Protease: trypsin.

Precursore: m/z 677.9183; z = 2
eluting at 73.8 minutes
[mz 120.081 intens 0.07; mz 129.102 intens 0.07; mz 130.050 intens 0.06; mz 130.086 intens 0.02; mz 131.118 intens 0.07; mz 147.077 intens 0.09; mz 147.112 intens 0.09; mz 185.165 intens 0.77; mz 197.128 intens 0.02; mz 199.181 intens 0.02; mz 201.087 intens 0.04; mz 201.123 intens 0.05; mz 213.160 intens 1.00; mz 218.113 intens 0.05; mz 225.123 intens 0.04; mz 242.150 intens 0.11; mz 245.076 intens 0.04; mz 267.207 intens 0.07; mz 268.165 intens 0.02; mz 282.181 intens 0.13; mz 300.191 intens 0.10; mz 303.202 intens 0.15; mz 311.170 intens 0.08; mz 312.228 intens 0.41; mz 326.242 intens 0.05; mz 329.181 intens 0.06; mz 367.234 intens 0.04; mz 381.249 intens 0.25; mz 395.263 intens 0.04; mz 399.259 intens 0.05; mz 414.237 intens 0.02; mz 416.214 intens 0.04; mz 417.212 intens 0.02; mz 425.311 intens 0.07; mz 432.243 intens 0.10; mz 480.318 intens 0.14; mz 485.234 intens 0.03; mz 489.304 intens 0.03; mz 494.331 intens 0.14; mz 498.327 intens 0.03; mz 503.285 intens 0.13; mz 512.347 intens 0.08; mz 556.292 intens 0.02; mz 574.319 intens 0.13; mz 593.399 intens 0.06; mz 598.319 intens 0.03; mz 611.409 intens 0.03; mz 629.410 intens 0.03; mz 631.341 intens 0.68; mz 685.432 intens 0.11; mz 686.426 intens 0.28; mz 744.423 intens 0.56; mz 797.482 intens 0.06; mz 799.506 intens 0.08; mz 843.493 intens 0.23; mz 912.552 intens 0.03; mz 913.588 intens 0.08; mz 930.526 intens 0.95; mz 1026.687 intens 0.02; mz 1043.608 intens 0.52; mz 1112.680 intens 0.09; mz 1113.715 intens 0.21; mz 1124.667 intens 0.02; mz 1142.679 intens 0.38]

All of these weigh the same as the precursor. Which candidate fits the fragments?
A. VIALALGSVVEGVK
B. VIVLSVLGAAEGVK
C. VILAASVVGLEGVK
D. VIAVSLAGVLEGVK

Final answer: B, VIVLSVLGAAEGVK. b and y ions matched to peaks: 5 for A, 16 for B, 6 for C and 5 for D.

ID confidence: 0.99
Interpreted peaks:
y(1) +K 147.112
y(3) +GV 303.202
y(4) +E 432.243
y(5) +A 503.285
y(6) +A 574.319
y(7) +G 631.341
y(8) +L 744.423
y(9) +V 843.493
y(10) +S 930.526
y(11) +L 1043.608
y(12) +V 1142.679
b(2) +VI 213.160
b(3) +V 312.228
b(4) +L 425.311
b(5) +S 512.347
b(6) +V 611.409
y(1)-H2O 129.102
y(1)-NH3 130.086
y(4)-H2O 414.237
y(12)-H2O 1124.667
b(5)-H2O 494.331
b(6)-H2O 593.399
a(2) 185.165
internal AE 201.087
internal LS 201.123
internal LGA 242.150
internal VLS-H2O 282.181
internal VLS 300.191
internal IVL 326.242
internal VLSV 399.259